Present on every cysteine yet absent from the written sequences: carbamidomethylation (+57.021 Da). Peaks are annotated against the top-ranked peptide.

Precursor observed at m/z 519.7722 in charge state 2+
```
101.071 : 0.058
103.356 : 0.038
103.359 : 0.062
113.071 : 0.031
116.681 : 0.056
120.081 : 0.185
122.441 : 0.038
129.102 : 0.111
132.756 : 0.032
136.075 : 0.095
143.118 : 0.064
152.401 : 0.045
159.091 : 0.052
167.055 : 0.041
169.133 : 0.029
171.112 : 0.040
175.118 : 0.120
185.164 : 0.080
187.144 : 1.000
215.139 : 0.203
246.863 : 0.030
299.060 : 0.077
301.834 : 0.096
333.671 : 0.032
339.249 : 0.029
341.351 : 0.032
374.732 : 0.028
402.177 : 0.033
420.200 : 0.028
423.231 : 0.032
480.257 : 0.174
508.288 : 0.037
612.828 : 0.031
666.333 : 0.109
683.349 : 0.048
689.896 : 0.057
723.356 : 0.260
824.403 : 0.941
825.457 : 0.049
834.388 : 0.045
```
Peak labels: 175.118 [y1 +R] | 423.231 [y3 +FT] | 480.257 [y4 +G] | 666.333 [y5 +W] | 333.671 [y5^2] | 723.356 [y6 +G] | 824.403 [y7 +T] | 215.139 [b2 +TI] | 187.144 [a2] | 402.177 [internal TGWG] | 120.081 [F immonium] | 159.091 [W immonium]
Rank 1: TITGWGFTR 0.99
Modified residues: none
Calculated monoisotopic mass: 1037.5294 Da
Bond coverage: 6 of 8
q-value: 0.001
Source protein: Transmembrane protease serine 9 (TMPRSS9, A0A2B4SA38)
Location: 483-491
Measured neutral mass: 1037.530 Da
Peptide ends: one end was not made by the enzyme

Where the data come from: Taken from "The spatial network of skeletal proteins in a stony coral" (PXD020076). Species: Stylophora pistillata. Sample conditions: material: skeleton (cleaned skeletal powder); treatment: BS3 cross-linking; extract: EDTA-soluble skeletal organic matrix. The sample was digested using trypsin. The instrument in this experiment was Q Exactive HF.